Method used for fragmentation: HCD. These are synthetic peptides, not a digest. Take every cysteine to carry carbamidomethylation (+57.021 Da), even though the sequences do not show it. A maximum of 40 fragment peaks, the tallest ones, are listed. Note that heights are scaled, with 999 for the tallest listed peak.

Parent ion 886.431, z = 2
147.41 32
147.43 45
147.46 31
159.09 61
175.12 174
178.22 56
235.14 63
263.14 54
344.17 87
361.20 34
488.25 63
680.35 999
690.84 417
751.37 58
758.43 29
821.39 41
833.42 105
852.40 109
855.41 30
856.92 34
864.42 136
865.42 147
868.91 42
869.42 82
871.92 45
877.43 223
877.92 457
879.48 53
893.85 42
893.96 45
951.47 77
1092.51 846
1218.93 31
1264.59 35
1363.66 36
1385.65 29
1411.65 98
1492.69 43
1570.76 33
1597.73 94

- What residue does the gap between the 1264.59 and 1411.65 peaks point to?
  Taking the difference yields 147.06, in agreement with phenylalanine (F), residue mass 147.07.

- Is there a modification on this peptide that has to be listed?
  No, nothing to report.

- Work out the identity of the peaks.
  175.12 y1 +R | 361.20 y2 +W | 680.35 y5 +TAF | 852.40 y7 +GD | 951.47 y8 +V | 690.84 y11^2+ +SWR | 263.14 b2 +YV | 821.39 b6 | 1092.51 b9 +VGD | 1264.59 b11 +TA | 1411.65 b12 +F | 1597.73 b13 +W | 344.17 y2-NH3 | 1363.66 y11-NH3 | 1492.69 y12-NH3 | 235.14 a2 | 877.43 prec-H2O^2+ | 877.92 prec-NH3^2+ | 159.09 immonium W

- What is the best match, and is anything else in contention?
  YVESWRVGDTAFWR
ID confidence: 0.99

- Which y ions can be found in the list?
  y1, y2, y5, y7, y8 and y11.

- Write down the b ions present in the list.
  b2, b6, b9, b11, b12 and b13.

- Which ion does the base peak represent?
  It is y5 at m/z 680.35: the last 5 residues (TAFWR), charge 1+.

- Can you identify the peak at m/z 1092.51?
  Assignment for m/z 1092.51: b9, i.e. the first 9 residues (YVESWRVGD), charge 1+.